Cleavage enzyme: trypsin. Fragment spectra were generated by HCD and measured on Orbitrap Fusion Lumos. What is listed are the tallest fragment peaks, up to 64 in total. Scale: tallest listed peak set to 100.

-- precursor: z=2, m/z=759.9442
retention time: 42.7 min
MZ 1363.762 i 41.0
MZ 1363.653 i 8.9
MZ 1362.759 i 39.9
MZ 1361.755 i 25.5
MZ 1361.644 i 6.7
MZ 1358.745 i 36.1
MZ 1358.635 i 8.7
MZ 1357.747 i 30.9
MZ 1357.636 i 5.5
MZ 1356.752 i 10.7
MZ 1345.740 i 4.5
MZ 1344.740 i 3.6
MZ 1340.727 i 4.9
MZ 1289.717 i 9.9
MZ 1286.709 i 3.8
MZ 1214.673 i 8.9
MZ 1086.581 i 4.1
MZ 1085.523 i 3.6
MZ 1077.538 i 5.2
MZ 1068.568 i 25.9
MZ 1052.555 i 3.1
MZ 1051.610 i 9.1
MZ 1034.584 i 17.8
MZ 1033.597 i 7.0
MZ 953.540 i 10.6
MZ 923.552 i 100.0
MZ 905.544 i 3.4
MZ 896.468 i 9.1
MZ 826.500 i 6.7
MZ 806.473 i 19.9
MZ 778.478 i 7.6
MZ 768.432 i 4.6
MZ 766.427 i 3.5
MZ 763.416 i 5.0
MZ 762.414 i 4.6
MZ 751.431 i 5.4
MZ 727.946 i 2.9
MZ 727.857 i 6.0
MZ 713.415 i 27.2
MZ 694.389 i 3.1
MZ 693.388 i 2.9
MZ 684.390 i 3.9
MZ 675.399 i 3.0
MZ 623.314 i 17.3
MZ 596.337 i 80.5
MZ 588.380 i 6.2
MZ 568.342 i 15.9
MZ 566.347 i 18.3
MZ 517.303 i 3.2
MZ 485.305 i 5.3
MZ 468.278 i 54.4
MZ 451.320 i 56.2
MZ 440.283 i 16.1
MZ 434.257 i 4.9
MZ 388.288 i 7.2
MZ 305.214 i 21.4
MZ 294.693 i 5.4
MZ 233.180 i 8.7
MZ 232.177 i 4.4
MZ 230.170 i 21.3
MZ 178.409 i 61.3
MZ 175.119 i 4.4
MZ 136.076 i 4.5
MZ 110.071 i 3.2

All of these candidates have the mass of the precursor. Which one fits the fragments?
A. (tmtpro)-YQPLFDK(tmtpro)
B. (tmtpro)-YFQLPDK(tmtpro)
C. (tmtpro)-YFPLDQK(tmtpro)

Answer: A

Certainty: very high
Fragment assignments:
- 136.076: imm(Y)
- 305.214: tag ion
- 440.283: a1
- 451.320: y1
- 468.278: b1
- 517.303: y6-H2O^2
- 566.347: y2
- 568.342: a2
- 596.337: b2
- 693.388: b3
- 713.415: y3
- 751.431: parent-NH3^2
- 778.478: a4
- 806.473: b4
- 826.500: y4
- 905.544: y5-H2O
- 923.552: y5
- 953.540: b5
- 1033.597: y6-H2O
- 1034.584: y6-NH3
- 1051.610: y6
- 1068.568: b6